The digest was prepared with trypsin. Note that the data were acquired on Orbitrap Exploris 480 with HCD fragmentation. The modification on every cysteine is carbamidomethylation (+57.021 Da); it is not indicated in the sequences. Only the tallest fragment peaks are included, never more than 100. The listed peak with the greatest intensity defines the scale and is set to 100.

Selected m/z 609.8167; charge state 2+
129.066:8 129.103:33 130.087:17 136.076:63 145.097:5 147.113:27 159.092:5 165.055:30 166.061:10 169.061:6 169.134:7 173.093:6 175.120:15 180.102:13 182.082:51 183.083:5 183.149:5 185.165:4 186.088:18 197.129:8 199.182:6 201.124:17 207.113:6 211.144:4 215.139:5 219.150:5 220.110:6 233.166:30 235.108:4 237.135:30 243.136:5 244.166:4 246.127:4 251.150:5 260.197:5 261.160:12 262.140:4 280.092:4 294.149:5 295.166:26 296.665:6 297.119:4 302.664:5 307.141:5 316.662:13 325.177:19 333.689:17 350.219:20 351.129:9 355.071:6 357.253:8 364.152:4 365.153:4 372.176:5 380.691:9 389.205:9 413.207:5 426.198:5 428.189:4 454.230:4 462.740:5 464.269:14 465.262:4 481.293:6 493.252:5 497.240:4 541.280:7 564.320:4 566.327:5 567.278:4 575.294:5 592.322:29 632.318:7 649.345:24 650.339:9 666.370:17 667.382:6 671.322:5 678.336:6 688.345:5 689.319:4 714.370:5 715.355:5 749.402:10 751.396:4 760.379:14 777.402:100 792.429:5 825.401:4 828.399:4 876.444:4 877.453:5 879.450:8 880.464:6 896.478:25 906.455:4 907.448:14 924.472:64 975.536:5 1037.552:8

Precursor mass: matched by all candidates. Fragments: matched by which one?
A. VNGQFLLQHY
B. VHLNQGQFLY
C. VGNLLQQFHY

Answer B: VHLNQGQFLY.

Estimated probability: 0.99
Fragment ions:
  777.402 b(7)
  924.472 b(8)
  136.076 imm Y
  182.082 y(1)
  237.135 b(2)
  233.166 FL-CO internal
  592.322 b(5)
  295.166 y(2)
  896.478 a(8)
  649.345 b(6)
  350.219 b(3)
  325.177 b(6)²⁺
  186.088 QG internal
  760.379 b(7)-NH3
  907.448 b(8)-NH3
  316.662 b(6)-NH3²⁺
  261.160 FL internal
  749.402 a(7)
  380.691 b(7)-NH3²⁺
  389.205 b(7)²⁺
  1037.552 b(9)
  632.318 b(6)-NH3
  296.665 b(5)²⁺
  183.083 y(1) 13C
  462.740 b(8)²⁺
  251.150 HL internal
  493.252 HLNQ internal
  575.294 b(5)-NH3
  428.189 NQGQ internal
  906.455 b(8)-H2O
  454.230 b(8)-NH3²⁺